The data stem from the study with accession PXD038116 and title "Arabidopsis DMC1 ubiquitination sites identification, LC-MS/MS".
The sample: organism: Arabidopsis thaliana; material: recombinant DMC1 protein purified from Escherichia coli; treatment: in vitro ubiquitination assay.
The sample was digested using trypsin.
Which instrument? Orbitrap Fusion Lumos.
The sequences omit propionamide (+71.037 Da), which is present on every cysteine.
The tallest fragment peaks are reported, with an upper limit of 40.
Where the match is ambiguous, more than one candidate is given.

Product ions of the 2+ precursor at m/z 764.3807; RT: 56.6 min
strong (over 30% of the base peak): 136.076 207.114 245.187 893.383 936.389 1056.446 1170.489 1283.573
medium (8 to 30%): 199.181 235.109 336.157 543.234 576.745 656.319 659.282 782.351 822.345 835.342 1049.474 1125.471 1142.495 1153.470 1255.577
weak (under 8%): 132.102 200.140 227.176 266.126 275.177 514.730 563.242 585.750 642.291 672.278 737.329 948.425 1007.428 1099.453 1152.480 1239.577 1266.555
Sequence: AYTYEHQYNLLL (confidence 0.99)
PTMs: none
Chemical formula: C72H102N16O21
Theoretical neutral mass: 1526.7405 Da
Cleavages seen: 7 of 11
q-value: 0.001
Precursor neutral mass: 1526.747 Da
Peptide ends: one end was not made by the enzyme
Ions assigned: 132.102 (y1), 136.076 (imm(Y)), 207.114 (a2), 227.176 (y2-H2O), 235.109 (b2), 245.187 (y2), 266.126 (HQ internal), 336.157 (b3), 543.234 (HQYN internal), 576.745 (b9-H2O(2+)), 585.750 (b9(2+)), 642.291 (b10(2+)), 893.383 (b7), 1056.446 (b8), 1142.495 (a9), 1152.480 (b9-H2O), 1153.470 (b9-NH3), 1170.489 (b9), 1255.577 (a10), 1266.555 (b10-NH3), 1283.573 (b10)